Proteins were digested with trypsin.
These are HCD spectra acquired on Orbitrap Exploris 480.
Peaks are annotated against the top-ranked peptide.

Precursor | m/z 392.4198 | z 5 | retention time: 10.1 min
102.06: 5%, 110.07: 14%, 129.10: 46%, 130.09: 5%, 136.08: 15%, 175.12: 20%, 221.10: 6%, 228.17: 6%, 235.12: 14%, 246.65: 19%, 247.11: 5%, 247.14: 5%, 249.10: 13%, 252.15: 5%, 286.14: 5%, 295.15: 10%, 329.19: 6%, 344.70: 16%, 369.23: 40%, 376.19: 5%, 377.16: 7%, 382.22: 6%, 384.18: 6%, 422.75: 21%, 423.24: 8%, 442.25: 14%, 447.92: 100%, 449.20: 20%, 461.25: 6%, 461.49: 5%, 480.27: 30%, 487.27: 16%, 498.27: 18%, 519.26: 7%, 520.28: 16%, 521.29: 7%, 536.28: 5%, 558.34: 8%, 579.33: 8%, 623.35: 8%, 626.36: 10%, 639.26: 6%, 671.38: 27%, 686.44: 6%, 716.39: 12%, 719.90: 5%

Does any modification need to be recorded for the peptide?
No, there is none to report.

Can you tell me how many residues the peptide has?
It has 16 residues.

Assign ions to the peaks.
  102.06 imm E
  110.07 imm H
  136.08 imm Y
  175.12 y1
  228.17 b2
  369.23 y3
  382.22 y6++
  422.75 y7-H2O++
  447.92 y11+++
  480.27 y8++
  498.27 y4
  520.28 b4
  579.33 internal PERPV
  626.36 y5
  671.38 y11++
  716.39 internal PERPVH
  719.90 y12++

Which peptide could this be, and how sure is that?
VKEYPPERPVHKEPPR, near certain

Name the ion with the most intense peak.
That peak, m/z 447.92, is y11+++: the last 11 residues (PERPVHKEPPR), charge 3+.

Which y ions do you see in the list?
y1, y3, y4, y5, y6, y8, y11 and y12.

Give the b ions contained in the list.
b2 and b4.